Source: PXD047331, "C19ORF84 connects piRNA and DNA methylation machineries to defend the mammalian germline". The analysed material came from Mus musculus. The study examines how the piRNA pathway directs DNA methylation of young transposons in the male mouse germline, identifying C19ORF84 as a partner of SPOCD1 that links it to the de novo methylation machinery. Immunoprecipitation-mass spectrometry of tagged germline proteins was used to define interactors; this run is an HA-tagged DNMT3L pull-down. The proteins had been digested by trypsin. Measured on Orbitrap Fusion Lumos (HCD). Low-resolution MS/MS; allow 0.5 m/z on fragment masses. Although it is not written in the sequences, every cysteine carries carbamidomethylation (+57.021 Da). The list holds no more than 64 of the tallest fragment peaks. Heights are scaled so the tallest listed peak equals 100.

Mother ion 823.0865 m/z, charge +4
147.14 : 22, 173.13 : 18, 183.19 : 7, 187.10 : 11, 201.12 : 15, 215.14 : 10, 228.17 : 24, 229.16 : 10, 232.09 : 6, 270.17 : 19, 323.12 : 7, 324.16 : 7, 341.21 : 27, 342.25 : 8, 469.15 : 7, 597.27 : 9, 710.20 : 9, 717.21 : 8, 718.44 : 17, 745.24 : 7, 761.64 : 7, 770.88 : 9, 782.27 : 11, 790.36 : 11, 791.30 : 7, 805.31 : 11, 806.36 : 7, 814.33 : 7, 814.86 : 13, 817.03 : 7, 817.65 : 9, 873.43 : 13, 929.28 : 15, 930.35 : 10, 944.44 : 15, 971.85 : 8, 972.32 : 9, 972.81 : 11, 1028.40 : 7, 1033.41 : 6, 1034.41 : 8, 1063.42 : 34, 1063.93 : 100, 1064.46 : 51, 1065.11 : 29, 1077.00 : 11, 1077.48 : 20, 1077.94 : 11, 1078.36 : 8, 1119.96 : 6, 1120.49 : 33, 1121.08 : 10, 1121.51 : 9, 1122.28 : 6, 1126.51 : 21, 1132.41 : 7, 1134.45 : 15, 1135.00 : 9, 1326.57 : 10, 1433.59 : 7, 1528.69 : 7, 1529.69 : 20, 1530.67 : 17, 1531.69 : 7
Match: CAVSDVEM(ox)QEHYDEFFEEVFTEM(ox)EEK [strong]
Elemental formula: C141H201N31O54S3
Calculated mass: 3288.3097 Da
Bonds covered: 7 of 25
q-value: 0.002
Taxon: Mus musculus
Residues whose order the peaks leave open: C1-A2, V3-E10, H11-F15, F16-E18, V19-F20, E22-E25
Interpreted peaks: 147.14 -> y1+, 341.21 -> y5++, 782.27 -> y6+, 1028.40 -> y8+, 1433.59 -> y11+, 717.21 -> y11++, 1063.42 -> y16++, 1529.69 -> y24++, 232.09 -> b2+, 929.28 -> y7+ or b15++